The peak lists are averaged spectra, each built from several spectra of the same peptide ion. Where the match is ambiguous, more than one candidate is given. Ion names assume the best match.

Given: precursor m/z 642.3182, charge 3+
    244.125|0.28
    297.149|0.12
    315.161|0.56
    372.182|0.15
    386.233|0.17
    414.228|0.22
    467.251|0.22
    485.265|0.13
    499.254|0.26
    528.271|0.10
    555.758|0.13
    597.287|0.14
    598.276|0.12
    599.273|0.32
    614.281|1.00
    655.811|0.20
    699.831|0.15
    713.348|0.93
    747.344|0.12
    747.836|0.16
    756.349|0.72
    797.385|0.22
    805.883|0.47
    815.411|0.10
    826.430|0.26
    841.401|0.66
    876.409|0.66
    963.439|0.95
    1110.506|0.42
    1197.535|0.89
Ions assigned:
m/z 499.254: y5
m/z 614.281: y6 +D
m/z 713.348: y7 +V
m/z 876.409: y8 +Y
m/z 963.439: y9 +S
m/z 1110.506: y10 +F
m/z 555.758: y10(2+)
m/z 1197.535: y11 +S
m/z 599.273: y11(2+)
m/z 655.811: y12(2+) +I
m/z 756.349: y14(2+) +NS
m/z 805.883: y15(2+) +V
m/z 841.401: y16(2+) +A
m/z 244.125: b3 +SGV
m/z 315.161: b4 +A
m/z 414.228: b5 +V
m/z 528.271: b6 +N
m/z 815.411: b9 +SIS
m/z 747.344: y14-H2O(2+)
m/z 747.836: y14-NH3(2+)
m/z 297.149: b4-H2O
m/z 597.287: b7-H2O
m/z 598.276: b7-NH3
m/z 386.233: a5
m/z 372.182: internal-AVNS
Best candidate: SGVAVNSISFSYVDSAGHK
Est. probability: 99%
PTMs: none
Formula: C84H129N23O29
Matched intensity: 91%
Bond coverage: 12 of 18
Order taken from the database: S1-V3, S15-K19

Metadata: The sample derives from Zea mays. The fragmentation method was CID.